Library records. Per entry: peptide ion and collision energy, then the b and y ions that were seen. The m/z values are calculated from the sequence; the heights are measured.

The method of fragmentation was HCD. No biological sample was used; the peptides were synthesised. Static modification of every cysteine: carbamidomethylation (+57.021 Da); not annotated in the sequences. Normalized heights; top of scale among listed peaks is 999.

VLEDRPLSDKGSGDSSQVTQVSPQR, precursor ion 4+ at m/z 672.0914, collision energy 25
175.119 49 y1
200.619 76 y3 2+
213.160 126 b2
244.135 44 y4 2+
293.669 27 y5 2+
303.178 17 y2
342.202 19 b3
357.698 70 y6 2+
400.230 360 y3
408.222 217 y7 2+
412.237 6 b7 2+
457.229 18 b4
457.756 30 y8 2+
487.262 999 y4
490.579 5 b14 3+
513.267 11 b9 2+
519.590 14 b15 3+
521.786 13 y9 2+
548.601 86 b16 3+
554.280 108 y16 3+
577.314 12 b10 2+
586.331 787 y5
591.287 182 b17 3+
613.330 68 b5
624.310 114 b18 3+
649.341 28 b12 2+
657.992 461 b19 3+
659.328 18 y19 3+
666.331 42 y12 2+
677.852 8 b13 2+
700.678 50 b20 3+
714.389 478 y6
733.701 88 b21 3+
735.365 62 b14 2+
762.712 37 b22 3+
778.881 57 b15 2+
815.437 524 y7
822.397 144 b16 2+
823.467 57 b7
825.069 22 y23 3+
830.916 62 y16 2+
886.427 761 b17 2+
910.499 25 b8
914.505 85 y8
935.961 343 b18 2+
986.485 98 b19 2+
1025.526 36 b9
1050.514 146 b20 2+
1100.048 17 b21 2+
1143.564 13 b22 2+

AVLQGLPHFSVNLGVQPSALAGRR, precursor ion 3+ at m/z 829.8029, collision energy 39
171.113 782 b2
175.119 971 y1
284.197 192 b3
286.685 16 y5 2+
331.220 36 y2
388.242 53 y3
412.255 92 b4
414.246 276 y8 2+
459.279 77 y4
469.277 210 b5
478.275 42 y9 2+
527.809 38 y10 2+
556.320 145 y11 2+
572.363 57 y5
582.361 27 b6
612.862 54 y12 2+
632.346 21 b12 2+
643.400 37 y6
669.884 107 y13 2+
717.399 22 b14 2+
719.418 107 y14 2+
730.432 75 y7
762.934 410 y15 2+
816.473 23 b8
827.485 470 y8
836.468 554 y16 2+
879.489 28 b17 2+
904.998 246 y17 2+
953.524 999 y18 2+
955.543 188 y9
1010.066 36 y19 2+
1038.577 277 y20 2+
1050.584 51 b21 2+
1054.612 35 y10
1102.606 86 y21 2+
1111.633 105 y11
1159.148 107 y22 2+
1208.682 62 y23 2+
1224.717 48 y12
1263.684 64 b12
1338.760 61 y13
1433.790 29 b14
1437.828 20 y14
1524.860 36 y15
1671.929 35 y16

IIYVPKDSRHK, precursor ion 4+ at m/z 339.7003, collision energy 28
147.113 38 y1
227.175 21 b2
264.156 72 y4 2+
284.172 17 y2
289.831 14 y7 3+
321.670 9 y5 2+
377.209 29 y9 3+
385.717 77 y6 2+
414.903 7 y10 3+
434.243 999 y7 2+
483.778 156 y8 2+
527.305 101 y4
565.309 107 y9 2+
642.332 246 y5
770.427 117 y6
867.480 182 y7

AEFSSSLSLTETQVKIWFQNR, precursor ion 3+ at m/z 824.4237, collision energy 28
175.119 61 y1
201.087 674 b2
348.155 222 b3
435.187 88 b4
496.277 46 y7 2+
564.289 95 y4
660.365 121 y10 2+
724.886 79 y11 2+
750.368 244 y5
775.410 335 y12 2+
831.952 278 y13 2+
863.452 131 y6
875.468 999 y14 2+
932.010 406 y15 2+
975.526 521 y16 2+
991.547 108 y7
1019.042 678 y17 2+
1062.558 790 y18 2+
1090.616 59 y8
1136.092 455 y19 2+

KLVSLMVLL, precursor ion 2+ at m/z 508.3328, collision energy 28
132.102 299 y1
242.186 6 b2
245.186 348 y2
336.709 17 b6 2+
341.255 40 b3
344.254 9 y3
386.243 25 b7 2+
428.287 6 b4
541.371 94 b5
672.411 446 b6
771.480 999 b7
884.564 330 b8